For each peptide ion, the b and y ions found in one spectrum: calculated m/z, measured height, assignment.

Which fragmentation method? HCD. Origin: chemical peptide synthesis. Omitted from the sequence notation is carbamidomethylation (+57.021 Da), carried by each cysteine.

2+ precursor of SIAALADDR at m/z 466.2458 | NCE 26
175.119=50 [y1+]
201.123=320 [b2+]
272.160=190 [b3+]
290.146=130 [y2+]
295.151=40 [y5++]
343.198=90 [b4+]
366.188=10 [y7++]
405.173=60 [y3+]
456.282=10 [b5+]
476.210=250 [y4+]
589.294=280 [y5+]
660.331=290 [y6+]
731.368=999 [y7+]

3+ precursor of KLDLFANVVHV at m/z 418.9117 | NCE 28
118.086=20 [y1+]
227.145=30 [y4++]
242.186=20 [b2+]
255.145=859 [y2+]
284.166=40 [y5++]
309.186=30 [b5++]
319.685=30 [y6++]
344.705=20 [b6++]
354.214=549 [y3+]
357.213=160 [b3+]
393.219=10 [y7++]
453.282=320 [y4+]
470.297=999 [b4+]
567.325=500 [y5+]
569.324=10 [b10++]
617.366=669 [b5+]
638.362=280 [y6+]
688.403=160 [b6+]
785.430=60 [y7+]
802.446=100 [b7+]

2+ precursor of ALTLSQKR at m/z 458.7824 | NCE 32
175.119=280 [y1+]
185.128=300 [b2+]
259.656=40 [y4++]
286.176=190 [b3+]
316.198=120 [y5++]
366.722=470 [y6++]
423.264=70 [y7++]
431.272=100 [y3+]
486.292=40 [b5+]
518.305=659 [y4+]
631.389=400 [y5+]
732.436=999 [y6+]

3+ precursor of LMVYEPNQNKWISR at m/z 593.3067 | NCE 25
245.132=340 [b2+]
262.151=10 [y2+]
344.200=60 [b3+]
345.208=10 [y5++]
375.235=10 [y3+]
561.314=20 [y4+]
571.807=470 [y9++]
636.328=140 [y10++]
717.860=589 [y11++]
758.884=30 [b12++]
767.394=999 [y12++]
832.914=170 [y13++]
1142.607=50 [y9+]

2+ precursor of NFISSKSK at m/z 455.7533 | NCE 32
147.113=120 [y1+]
234.145=80 [y2+]
262.119=440 [b2+]
325.198=50 [y6++]
362.240=60 [y3+]
375.203=150 [b3+]
398.732=50 [y7++]
449.272=110 [y4+]
536.304=879 [y5+]
649.388=999 [y6+]
796.456=60 [y7+]

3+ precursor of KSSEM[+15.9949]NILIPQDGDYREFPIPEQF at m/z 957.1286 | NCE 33
166.086=180 [y1+]
294.145=470 [y2+]
403.689=30 [b7++]
423.187=40 [y3+]
432.209=30 [b4+]
520.240=999 [y4+]
579.244=40 [b5+]
693.287=80 [b6+]
730.377=50 [y6+]
772.867=20 [b14++]
806.371=250 [b7+]
919.455=270 [b8+]
996.970=30 [b17++]
1032.539=390 [b9+]
1070.504=60 [b18++]
1119.031=50 [b19++]
1129.592=40 [b10+]
1162.589=40 [y9+]
1175.573=70 [b20++]
1325.652=20 [y10+]
1544.726=20 [b14+]

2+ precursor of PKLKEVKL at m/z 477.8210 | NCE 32
132.102=430 [y1+]
226.155=749 [b2+]
260.197=579 [y2+]
339.239=330 [b3+]
359.265=260 [y3+]
412.274=709 [b7++]
429.295=260 [y7++]
467.334=130 [b4+]
488.308=160 [y4+]
596.377=260 [b5+]
616.403=440 [y5+]
695.445=549 [b6+]
729.487=999 [y6+]
823.540=80 [b7+]
857.582=569 [y7+]

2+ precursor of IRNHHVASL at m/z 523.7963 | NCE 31
110.071=250 [immonium H]
132.102=30 [y1+]
219.134=140 [y2+]
290.171=40 [y3+]
329.680=999 [b5++]
379.214=759 [b6++]
384.235=30 [b3+]
414.733=609 [b7++]
458.249=220 [b8++]
467.254=120 [y8++]
521.294=519 [b4+]
526.298=70 [y5+]
658.353=370 [b5+]
757.422=80 [b6+]
828.459=40 [b7+]